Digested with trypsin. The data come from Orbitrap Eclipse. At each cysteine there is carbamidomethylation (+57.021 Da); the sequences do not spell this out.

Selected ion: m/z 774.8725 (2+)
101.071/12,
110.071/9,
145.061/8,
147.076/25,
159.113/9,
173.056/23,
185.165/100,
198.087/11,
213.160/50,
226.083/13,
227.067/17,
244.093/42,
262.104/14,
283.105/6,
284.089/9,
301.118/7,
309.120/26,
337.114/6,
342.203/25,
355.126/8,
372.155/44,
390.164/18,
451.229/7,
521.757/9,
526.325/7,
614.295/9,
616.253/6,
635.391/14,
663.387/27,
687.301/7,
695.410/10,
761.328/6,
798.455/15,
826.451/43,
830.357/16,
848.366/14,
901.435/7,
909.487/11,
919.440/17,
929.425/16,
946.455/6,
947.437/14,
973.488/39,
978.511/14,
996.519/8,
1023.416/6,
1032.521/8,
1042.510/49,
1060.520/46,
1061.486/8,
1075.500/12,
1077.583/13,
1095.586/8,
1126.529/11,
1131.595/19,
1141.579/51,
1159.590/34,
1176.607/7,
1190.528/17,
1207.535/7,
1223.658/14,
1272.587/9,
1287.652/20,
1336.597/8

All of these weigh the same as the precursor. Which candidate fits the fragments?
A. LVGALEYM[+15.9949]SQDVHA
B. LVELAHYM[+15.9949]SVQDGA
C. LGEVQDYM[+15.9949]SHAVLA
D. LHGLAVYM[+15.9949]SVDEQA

LVELAHYM[+15.9949]SVQDGA, choice B. The b and y ion matches total 2 for A, 15 for B, 0 for C and 1 for D.

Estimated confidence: almost certain, 99%
Interpreted peaks:
147.08: y2
262.10: y3
390.16: y4
1023.42: y9
1207.54: y11
1336.60: y12
213.16: b2
342.20: b3
526.33: b5
663.39: b6
826.45: b7
973.49: b8
1060.52: b9
1159.59: b10
1287.65: b11
244.09: y3-H2O
372.16: y4-H2O
1190.53: y11-NH3
1272.59: y12-CH4SO
909.49: b8-CH4SO
996.52: b9-CH4SO
1042.51: b9-H2O
521.76: b9-H2O++
1095.59: b10-CH4SO
1141.58: b10-H2O
185.17: a2
635.39: a6
798.46: a7
1032.52: a9
1131.60: a10
145.06: DG-CO internal
173.06: DG internal
301.12: QDG internal
451.23: ELAH internal
101.07: imm. Q
110.07: imm. H